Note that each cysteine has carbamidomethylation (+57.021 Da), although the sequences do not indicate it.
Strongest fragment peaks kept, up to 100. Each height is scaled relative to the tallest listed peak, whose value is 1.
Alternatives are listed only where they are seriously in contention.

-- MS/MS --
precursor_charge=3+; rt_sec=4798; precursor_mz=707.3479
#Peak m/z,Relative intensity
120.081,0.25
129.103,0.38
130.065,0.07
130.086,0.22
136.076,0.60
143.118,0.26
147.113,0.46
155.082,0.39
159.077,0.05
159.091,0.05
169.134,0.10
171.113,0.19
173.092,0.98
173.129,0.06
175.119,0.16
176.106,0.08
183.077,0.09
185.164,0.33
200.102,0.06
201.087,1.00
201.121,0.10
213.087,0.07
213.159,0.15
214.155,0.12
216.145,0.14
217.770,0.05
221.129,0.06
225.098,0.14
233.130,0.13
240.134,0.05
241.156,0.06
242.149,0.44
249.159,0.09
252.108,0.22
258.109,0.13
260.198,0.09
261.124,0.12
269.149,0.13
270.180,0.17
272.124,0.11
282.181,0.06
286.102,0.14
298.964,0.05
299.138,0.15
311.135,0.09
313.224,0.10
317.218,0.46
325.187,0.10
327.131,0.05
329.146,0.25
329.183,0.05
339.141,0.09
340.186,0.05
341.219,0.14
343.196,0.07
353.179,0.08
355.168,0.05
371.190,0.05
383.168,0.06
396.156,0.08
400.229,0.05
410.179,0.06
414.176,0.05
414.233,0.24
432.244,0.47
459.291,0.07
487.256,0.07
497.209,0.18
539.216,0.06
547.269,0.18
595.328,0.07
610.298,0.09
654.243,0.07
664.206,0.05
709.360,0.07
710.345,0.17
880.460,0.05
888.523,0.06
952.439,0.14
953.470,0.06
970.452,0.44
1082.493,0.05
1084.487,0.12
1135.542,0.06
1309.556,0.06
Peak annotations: y1-H2O = 129.10, y1-NH3 = 130.09, Y immonium = 136.08, int(GI-CO) = 143.12, y1 = 147.11, int(SA) = 159.08, int(GI) = 171.11, a2 = 173.09, int(IS-CO) = 173.13, b2-H2O = 183.08, int(IV-CO) = 185.16, b2 = 201.09, int(IS) = 201.12, int(IV) = 213.16, int(SH) = 225.10, int(PY-CO) = 233.13, int(AGI) = 242.15, int(HN) = 252.11, int(EAG) = 258.11, y2 = 260.20, int(PY) = 261.12, int(GIV) = 270.18, b3 = 272.12, int(YY-CO) = 299.14, b4-H2O = 311.14, y3 = 317.22, int(YY) = 327.13, b4 = 329.15, int(SHN) = 339.14, int(AGIV) = 341.22, int(EAGI) = 371.19, int(SASH) = 383.17, int(ASHN) = 410.18, y4-H2O = 414.23, y4 = 432.24, int(PYYD) = 539.22, y5 = 547.27, int(PYYDN(+0.98)) = 654.24, y6 = 710.35, y8-H2O = 952.44, y8 = 970.45, y9 = 1084.49
Likeliest peptide: AEAGIVISASHNPYYDN(+0.98)GIK
Confidence in the match: 99%
Modified residues: deamidation on N17; Elemental formula: C94H142N24O32; Precursor error: -0.2 ppm; Intensity explained: 72%; Bonds covered: 11 of 19; From protein: Phosphoglucosamine mutase (glmM, B4F2B5); Position in protein: 93-112; Species: Proteus mirabilis; Measured neutral mass: 2119.022 Da; Order taken from the database: A1-E2, I5-H11, P13-Y14

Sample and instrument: Species in the dataset: Candida albicans and Proteus mirabilis HI4320. Recorded for this sample: strain: HI4320; medium: KBM cell culture medium; treatment: none (unconditioned medium); time: 5 h. Protease: trypsin. Instrument | Q Exactive HF.